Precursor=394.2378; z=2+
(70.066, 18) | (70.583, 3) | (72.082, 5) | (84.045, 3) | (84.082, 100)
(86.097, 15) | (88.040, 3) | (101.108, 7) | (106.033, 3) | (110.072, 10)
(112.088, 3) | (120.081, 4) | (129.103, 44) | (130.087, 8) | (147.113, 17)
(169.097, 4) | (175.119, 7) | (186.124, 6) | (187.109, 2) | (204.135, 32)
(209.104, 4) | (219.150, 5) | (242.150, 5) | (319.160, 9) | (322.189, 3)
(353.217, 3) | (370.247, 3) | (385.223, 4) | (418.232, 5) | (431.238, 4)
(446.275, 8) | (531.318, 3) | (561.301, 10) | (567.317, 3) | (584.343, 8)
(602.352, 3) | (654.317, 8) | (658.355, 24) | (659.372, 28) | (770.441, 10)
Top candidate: KGAIVN[Deamidated]GK, 99%
Mods: deamidation on N6
Chemical formula: C34H62N10O11
Monoisotopic mass: 786.4600 Da
Cleavages seen: 7 of 7
Neutral mass: 786.461 Da
Order not fixed by the main ion series: none
Matched peaks: imm K-NH3 84.08; y1-H2O 129.10; y2 204.14; y7 659.37; y1 147.11; imm L/I 86.10; y3 319.16; y1-NH3 130.09; b6 584.34; a1 101.11; b2 186.12; y4 418.23; imm V 72.08; internal-GAI 242.15; b2-NH3 169.10; y5 531.32; b4-NH3 353.22; b6-NH3 567.32; y6 602.35; b4 370.25; y2-NH3 187.11

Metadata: Species: Enterobacter cloacae. Sample conditions: strain: ATCC 23355; material: cell lysate; extract: streptavidin enrichment of click-labelled proteins. The enzyme used for digestion was trypsin. Spectra were acquired on Q Exactive Plus. Fragments with a clear isotope pattern were recalculated as singly charged ions.